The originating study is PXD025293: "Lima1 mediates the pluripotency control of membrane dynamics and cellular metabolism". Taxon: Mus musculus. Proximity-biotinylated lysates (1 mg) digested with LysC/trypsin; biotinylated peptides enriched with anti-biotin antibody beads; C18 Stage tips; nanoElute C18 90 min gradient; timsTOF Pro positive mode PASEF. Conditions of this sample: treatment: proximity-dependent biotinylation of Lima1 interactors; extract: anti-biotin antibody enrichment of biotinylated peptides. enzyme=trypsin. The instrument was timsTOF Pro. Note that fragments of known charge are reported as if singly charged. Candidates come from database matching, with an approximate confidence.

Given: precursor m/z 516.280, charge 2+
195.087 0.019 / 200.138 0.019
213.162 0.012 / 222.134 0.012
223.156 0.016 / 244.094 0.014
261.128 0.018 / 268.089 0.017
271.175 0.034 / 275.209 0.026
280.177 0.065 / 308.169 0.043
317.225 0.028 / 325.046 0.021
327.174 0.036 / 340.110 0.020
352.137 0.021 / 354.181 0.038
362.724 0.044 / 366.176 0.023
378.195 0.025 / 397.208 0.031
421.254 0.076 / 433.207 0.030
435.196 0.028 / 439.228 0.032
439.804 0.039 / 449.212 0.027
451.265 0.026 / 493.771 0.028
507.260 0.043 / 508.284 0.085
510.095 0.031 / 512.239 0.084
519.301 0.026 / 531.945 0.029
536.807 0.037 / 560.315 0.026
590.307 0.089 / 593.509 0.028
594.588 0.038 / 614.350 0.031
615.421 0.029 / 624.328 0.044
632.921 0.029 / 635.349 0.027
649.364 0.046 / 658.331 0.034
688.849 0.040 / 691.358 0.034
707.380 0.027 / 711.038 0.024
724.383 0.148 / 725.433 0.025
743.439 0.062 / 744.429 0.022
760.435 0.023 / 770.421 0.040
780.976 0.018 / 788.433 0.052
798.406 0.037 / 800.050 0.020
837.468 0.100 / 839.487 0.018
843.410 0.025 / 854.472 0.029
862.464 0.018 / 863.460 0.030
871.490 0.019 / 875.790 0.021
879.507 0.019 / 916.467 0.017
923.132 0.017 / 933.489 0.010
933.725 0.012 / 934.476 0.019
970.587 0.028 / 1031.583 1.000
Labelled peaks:
397.208 y3 +YSK
512.239 y4 +D
724.383 y6 +LV
837.468 y7 +I
195.087 b2 +GH
308.169 b3 +I
421.254 b4 +L
635.349 b6 +VD
798.406 b7 +Y
354.181 y6-NH3^2
280.177 a3
770.421 a7
Assignment: GHILVDYSK, 98%
Chemical formula: C47H74N12O14
Cleavages seen: 6 of 8
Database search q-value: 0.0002
Neutral mass: 1030.545 Da
Peptide ends: one end was not made by the enzyme